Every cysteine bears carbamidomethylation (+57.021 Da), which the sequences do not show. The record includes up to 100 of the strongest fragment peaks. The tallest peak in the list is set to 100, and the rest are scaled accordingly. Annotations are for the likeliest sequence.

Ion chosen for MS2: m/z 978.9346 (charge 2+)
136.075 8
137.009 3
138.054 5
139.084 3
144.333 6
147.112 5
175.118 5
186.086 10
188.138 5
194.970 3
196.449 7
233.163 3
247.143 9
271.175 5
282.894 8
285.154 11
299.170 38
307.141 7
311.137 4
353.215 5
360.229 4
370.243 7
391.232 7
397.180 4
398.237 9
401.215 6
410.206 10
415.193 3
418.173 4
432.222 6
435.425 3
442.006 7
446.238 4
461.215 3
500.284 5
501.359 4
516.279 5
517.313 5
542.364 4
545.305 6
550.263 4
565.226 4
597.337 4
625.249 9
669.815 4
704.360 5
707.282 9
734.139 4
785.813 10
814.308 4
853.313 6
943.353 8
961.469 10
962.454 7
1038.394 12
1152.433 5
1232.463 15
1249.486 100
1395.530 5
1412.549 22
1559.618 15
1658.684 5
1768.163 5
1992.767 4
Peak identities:
147.112	y1 +K
307.141	y2 +C
565.226	y4 +EE
853.313	y6 +CQ
1038.394	y8 +GQ
1152.433	y9 +N
1249.486	y10 +P
625.249	y10++
1412.549	y11 +Y
1559.618	y12 +F
1658.684	y13 +V
299.170	b3 +IGQ
398.237	b4 +V
545.305	b5 +F
418.173	y3-H2O
1232.463	y10-NH3
1395.530	y11-NH3
271.175	a3
370.243	a4
517.313	a5
186.086	int(GQ)
247.143	int(VF)
285.154	int(GQV)
311.137	int(FY)
397.180	int(PNGQ)
410.206	int(VFY)
432.222	int(GQVF)
136.075	immonium Y
Peptide candidates:
- IGQVFYPNGQCQEECK [confident]
Modified residues: only the fixed ones | Elemental formula: C83H125N23O28S2 | Mass error: +2.1 ppm | Matched intensity: 65% | Cleavages seen: 10 of 15 | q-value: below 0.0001 | Species: Sparus aurata

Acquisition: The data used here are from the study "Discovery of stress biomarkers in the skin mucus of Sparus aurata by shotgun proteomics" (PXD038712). The sample is from Sparus aurata. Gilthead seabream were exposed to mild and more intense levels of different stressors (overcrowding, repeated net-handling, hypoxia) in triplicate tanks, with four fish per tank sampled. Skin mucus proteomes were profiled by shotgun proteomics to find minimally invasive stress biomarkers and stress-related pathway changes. Experimental condition: material: skin mucus; treatment: hypoxia. The digesting enzyme was trypsin. These spectra were measured on Q Exactive.